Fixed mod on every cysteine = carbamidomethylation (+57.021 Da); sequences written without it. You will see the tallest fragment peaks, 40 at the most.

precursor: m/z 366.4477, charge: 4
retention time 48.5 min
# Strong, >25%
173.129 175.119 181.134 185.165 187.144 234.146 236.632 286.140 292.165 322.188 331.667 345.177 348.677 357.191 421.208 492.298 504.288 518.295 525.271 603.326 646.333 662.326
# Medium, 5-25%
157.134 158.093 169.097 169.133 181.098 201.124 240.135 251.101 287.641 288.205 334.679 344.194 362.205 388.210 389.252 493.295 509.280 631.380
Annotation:
- y2, 234.15
- y3, 362.21
- y4, 509.28
- y5, 662.33
- y5^2, 331.67
- y6^2, 388.21
- b2, 292.17
- b3, 421.21
- y3-H2O, 344.19
- y3-NH3, 345.18
Best match: YKEPAVIH(+15.99)FQSK (prob. 0.70)
Measured neutral mass: 1461.762 Da

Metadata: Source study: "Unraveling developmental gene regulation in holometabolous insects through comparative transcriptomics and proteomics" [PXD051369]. Derived from Bombyx mori. The proteins had been digested by trypsin. Instrument and fragmentation method: Orbitrap Exploris 480, HCD.